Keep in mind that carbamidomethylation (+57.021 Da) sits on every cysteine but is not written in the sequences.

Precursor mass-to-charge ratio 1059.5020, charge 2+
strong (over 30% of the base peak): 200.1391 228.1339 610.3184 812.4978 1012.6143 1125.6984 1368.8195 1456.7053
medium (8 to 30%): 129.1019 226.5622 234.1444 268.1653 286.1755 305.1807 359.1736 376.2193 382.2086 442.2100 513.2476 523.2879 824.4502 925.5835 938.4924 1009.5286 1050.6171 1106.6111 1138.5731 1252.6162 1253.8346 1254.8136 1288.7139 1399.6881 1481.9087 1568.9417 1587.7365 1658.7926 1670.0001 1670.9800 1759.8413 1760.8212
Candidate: NLMTAMGFNEANTLSFAASK
Conf.: high
Alternatives: -
PTMs: none | Bond coverage: 16 of 19 | Protein match: Phenylalanine--tRNA ligase beta subunit (pheT, H9UCZ5) | Protein's organism: Fervidobacterium pennivorans | Residues whose order the peaks leave open: N1-L2, T13-L14, S19-K20
Peaks accounted for: 129.1019 y(1)-18, 200.1391 a(2), 228.1339 b(2), 234.1444 y(2), 305.1807 y(3), 359.1736 b(3), 376.2193 y(4), 442.2100 b(4)-18, 513.2476 b(5)-18, 523.2879 y(5), 610.3184 y(6), 824.4502 y(8), 938.4924 y(9), 1009.5286 y(10), 1138.5731 y(11), 1252.6162 y(12), 1399.6881 y(13), 1456.7053 y(14), 1587.7365 y(15), 1658.7926 y(16), 1759.8413 y(17)

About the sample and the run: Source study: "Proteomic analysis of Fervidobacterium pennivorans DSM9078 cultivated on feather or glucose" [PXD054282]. In terms of species, the sample is from Fervidobacterium pennivorans DSM 9078. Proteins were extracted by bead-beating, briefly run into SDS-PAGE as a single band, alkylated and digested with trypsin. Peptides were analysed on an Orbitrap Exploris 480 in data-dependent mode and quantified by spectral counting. Conditions of this sample: strain: DSM 9078; genome: CP003260. Protein cleavage by trypsin. The mass spectrometer was Orbitrap Exploris 480.